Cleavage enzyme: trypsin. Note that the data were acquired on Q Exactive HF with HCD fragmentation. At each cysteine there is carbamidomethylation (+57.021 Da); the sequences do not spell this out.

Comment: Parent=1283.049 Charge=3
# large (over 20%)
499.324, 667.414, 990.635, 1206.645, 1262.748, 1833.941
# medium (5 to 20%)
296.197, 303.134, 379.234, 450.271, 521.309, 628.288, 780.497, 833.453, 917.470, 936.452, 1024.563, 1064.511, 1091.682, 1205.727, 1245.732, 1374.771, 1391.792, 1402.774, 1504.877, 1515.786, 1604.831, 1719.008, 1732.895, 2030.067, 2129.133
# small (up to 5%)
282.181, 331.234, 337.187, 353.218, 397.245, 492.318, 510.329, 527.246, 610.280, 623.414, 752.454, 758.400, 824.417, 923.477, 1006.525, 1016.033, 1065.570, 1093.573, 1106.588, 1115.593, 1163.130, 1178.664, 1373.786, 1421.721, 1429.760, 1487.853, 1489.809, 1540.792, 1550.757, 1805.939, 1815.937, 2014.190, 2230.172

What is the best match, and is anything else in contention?
GLIETYRPYLPVSDQTPVVTLLEGNTPLIPAPAIAK (high, 99%)

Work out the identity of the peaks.
282.181 = int. IPA | 296.197 = int. PVV | 331.234 = y3 | 337.187 = int. PAPA | 353.218 = int. APAI | 379.234 = int. IPAP | 397.245 = int. LPVS | 450.271 = int. PAPAI | 492.318 = int. PLIPA | 499.324 = y5 | 510.329 = int. PVVTL | 521.309 = int. PAPAIA | 527.246 = int. PVSDQ | 623.414 = int. PVVTLL | 667.414 = y7 | 780.497 = y8 | 833.453 = b7 | 917.470 = b16²⁺ | 990.635 = y10 | 1006.525 = b18-H2O²⁺ | 1065.570 = a9 | 1091.682 = y11 | 1093.573 = b9 | 1106.588 = b20-H2O²⁺ | 1115.593 = b20²⁺ | 1163.130 = b21-H2O²⁺ | 1178.664 = a10 | 1205.727 = y12 | 1206.645 = b10 | 1245.732 = y13-NH3 | 1262.748 = y13 | 1373.786 = y14-H2O | 1374.771 = y14-NH3 | 1391.792 = y14 | 1402.774 = b12 | 1487.853 = y15-NH3 | 1489.809 = b13 | 1504.877 = y15 | 1604.831 = b14 | 1719.008 = y17 | 1732.895 = b15 | 1805.939 = a16 | 1815.937 = b16-H2O | 1833.941 = b16 | 2014.190 = y20 | 2030.067 = b18 | 2129.133 = b19 | 2230.172 = b20

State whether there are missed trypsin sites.
No, none.

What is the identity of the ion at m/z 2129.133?
The signal at m/z 2129.133 corresponds to b19, namely the first 19 residues (GLIETYRPYLPVSDQTPVV), charge 1+.

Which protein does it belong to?
Threonine synthase (thrC, P74193), residues 36 to 71.